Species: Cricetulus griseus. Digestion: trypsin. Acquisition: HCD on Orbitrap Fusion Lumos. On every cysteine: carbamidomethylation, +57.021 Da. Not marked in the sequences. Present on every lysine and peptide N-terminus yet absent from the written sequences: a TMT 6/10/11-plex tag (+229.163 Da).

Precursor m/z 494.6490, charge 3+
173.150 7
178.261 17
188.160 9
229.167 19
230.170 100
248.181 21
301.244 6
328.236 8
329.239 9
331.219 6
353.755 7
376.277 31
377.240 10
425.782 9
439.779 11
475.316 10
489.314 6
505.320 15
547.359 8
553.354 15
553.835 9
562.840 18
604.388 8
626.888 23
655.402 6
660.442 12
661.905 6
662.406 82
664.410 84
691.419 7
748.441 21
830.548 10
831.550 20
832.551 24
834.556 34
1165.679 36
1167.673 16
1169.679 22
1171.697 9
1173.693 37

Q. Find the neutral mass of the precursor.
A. It is 1480.925 Da, since (m/z − 1.00728) × 3 gives that value.

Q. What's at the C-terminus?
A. K, lysine.

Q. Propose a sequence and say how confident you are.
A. FKGSVEK (secure, 99%)

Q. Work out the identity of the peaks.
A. 230.17: tag ion, 376.28: y(1), 748.44: y(5), 505.32: y(2), 553.35: y(6)++, 439.78: b(4)++, 377.24: b(1), 553.84: b(6)++, 604.39: y(3), 691.42: y(4), 489.31: b(5)++

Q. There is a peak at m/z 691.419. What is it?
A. m/z 691.419: y(4), the last 4 residues (SVEK), charge 1+.

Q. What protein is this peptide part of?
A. Syntaxin-binding protein 2 (H671_4g12600, A0A061I6B8), residues 399 to 405 (other genes whose proteins hold it: 1).

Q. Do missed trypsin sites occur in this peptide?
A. 1 left uncut: after K2.

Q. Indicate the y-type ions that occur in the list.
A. y1, y2, y3, y4, y5 and y6.